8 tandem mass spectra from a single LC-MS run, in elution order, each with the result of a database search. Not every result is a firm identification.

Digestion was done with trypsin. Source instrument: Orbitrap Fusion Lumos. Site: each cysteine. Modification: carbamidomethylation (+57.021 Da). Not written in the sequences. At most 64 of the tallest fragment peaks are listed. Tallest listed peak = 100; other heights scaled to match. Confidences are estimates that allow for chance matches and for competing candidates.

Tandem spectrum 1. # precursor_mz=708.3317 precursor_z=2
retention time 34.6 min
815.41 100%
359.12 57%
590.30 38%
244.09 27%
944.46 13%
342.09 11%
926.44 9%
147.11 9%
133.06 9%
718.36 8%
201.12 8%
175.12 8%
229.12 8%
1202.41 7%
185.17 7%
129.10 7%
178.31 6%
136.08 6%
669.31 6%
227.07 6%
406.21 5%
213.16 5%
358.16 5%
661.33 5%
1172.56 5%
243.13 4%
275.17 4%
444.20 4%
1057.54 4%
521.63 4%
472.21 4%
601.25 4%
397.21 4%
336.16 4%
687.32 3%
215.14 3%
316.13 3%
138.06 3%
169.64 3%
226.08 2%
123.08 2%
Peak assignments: no assignments
Candidates, best first: unidentified

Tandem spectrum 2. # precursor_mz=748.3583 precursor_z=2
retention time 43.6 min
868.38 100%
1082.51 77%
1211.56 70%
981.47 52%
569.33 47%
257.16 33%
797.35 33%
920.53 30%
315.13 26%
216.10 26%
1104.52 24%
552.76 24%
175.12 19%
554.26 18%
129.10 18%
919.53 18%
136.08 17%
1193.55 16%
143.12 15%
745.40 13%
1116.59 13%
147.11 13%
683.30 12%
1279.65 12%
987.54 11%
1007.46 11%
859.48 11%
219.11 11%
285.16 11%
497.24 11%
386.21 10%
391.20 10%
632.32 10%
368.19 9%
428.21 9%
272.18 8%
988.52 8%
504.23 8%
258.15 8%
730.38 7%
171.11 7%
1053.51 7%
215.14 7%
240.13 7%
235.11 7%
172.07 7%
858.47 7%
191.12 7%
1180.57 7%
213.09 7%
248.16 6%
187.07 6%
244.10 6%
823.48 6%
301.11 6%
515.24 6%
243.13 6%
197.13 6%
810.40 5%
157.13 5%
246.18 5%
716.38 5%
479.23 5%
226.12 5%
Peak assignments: no assignments
Candidates, best first: not identified

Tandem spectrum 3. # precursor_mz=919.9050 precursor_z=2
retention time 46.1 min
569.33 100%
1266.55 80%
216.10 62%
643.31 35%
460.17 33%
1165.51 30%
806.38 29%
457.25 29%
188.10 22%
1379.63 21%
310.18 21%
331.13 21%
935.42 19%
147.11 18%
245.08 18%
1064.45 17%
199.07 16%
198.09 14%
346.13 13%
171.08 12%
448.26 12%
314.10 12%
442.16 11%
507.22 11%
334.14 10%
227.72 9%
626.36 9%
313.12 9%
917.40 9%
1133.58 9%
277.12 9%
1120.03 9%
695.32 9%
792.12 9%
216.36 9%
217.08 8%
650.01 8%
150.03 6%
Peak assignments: {"y1": 147.11, "y2": 310.18, "y3": 457.25, "y5": 643.31, "y6": 806.38, "y7": 935.42, "y9": 1165.51, "y10": 1266.55, "y11": 1379.63, "b2": 216.10, "b3": 331.13, "b4": 460.17, "y7-18": 917.40, "b2-18": 198.09, "b2-17": 199.07, "b3-18": 313.12, "b3-17": 314.10, "b4-18": 442.16, "a2": 188.10, "internal DE": 245.08, "internal EF": 277.12, "internal GEF": 334.14, "internal TDE": 346.13}
Candidates, best first: {"NTDEITSE(me)EYGEFYK": "moderate, 75%"}

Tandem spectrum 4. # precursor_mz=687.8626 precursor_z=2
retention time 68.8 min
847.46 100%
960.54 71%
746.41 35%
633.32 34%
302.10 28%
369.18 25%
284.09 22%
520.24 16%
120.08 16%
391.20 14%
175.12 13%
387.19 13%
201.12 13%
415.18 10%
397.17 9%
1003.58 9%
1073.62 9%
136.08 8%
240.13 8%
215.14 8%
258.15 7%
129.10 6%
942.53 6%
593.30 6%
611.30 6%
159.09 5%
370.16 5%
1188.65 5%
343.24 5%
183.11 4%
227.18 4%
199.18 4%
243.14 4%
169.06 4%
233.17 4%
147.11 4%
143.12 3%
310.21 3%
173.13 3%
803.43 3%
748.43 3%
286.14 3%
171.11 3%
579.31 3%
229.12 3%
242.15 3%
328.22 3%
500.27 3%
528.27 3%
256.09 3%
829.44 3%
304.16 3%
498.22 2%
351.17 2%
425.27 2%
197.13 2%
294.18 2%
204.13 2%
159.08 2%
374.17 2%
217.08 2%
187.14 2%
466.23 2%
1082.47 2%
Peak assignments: no assignments
Candidates, best first: no confident match

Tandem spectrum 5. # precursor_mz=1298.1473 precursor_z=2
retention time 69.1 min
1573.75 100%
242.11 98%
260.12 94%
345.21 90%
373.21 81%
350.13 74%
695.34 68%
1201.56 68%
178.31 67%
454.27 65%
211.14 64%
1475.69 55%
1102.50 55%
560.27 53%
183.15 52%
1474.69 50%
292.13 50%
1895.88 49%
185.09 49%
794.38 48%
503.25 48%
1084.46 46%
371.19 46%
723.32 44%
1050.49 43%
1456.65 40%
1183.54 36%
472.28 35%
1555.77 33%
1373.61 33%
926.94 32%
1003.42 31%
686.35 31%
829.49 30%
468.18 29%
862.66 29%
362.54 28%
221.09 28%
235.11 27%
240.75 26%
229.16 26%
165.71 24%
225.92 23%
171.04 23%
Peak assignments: {"y2": 229.16, "b3": 260.12, "b4": 373.21, "b5": 472.28, "b11": 1050.49, "b14": 1373.61, "b15": 1474.69, "b16": 1573.75, "y2-18": 211.14, "y7-18": 794.38, "b2-18": 185.09, "b3-18": 242.11, "b5-18": 454.27, "b15-18": 1456.65, "a4": 345.21, "internal GYA": 292.13, "internal FDS": 350.13, "internal PIYE": 503.25, "internal PIYEG": 560.27, "b15 iso1": 1475.69}
Candidates, best first: {"TTGIVFDSGDGVSHTVPIYEGYALP": "high, 90%"}
Chemical formula: C118H175N27O39 | Intensity explained: 56% | Backbone bonds with an ion: 8 of 24

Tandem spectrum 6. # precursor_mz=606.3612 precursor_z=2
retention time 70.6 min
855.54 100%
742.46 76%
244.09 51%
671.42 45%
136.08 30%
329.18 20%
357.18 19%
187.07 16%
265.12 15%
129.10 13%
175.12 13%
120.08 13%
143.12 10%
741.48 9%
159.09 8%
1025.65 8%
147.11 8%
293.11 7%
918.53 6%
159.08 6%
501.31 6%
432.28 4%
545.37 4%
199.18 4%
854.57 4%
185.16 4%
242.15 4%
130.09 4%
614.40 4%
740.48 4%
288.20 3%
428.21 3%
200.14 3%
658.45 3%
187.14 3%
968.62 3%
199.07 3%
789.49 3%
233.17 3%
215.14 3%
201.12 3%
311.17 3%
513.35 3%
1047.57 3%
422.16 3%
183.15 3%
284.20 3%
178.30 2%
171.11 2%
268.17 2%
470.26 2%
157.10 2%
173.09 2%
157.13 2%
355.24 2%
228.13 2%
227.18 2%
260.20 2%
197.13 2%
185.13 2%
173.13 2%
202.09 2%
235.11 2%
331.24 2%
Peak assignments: no assignments
Candidates, best first: no confident match

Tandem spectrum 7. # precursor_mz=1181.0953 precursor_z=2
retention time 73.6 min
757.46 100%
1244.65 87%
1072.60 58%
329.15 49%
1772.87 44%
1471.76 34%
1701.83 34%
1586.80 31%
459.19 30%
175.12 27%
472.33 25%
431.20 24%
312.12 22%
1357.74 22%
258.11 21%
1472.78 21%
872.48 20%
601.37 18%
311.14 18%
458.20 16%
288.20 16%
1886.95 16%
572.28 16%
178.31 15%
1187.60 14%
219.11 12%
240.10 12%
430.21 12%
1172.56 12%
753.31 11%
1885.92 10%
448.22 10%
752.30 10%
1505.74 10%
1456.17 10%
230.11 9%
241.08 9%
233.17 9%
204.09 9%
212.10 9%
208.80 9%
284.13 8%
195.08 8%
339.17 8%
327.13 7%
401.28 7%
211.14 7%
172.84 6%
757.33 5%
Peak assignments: no assignments
Candidates, best first: no confident match

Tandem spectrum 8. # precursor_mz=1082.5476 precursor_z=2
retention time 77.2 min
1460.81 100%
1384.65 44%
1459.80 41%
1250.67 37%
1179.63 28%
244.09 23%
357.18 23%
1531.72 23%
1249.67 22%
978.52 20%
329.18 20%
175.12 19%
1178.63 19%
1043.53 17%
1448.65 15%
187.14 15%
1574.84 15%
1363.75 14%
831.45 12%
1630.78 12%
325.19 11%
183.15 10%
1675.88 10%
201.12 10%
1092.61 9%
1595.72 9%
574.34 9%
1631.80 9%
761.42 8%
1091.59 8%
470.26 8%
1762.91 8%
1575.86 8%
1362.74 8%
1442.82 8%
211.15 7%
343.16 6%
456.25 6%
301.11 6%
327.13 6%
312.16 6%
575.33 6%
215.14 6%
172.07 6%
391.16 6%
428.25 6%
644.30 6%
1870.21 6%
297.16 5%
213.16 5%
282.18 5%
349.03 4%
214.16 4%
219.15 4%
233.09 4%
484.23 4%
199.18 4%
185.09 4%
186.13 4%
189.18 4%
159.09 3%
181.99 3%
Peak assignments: {"y1": 175.12, "y5": 574.34, "y7": 831.45, "y8": 978.52, "y9": 1091.59, "y10": 1178.63, "y11": 1249.67, "y12": 1362.74, "y13": 1459.80, "y14": 1574.84, "y15": 1675.88, "y16": 1762.91, "b2": 172.07, "b3": 301.11, "y4-17": 456.25, "internal PIA": 282.18, "imm. W": 159.09}
Candidates, best first: {"GNETSTN(deam)PIASIFAWTQGLR": "very high, 98%"}
Chemical formula: C95H146N26O32 | Intensity explained: 28% | Backbone bonds with an ion: 14 of 19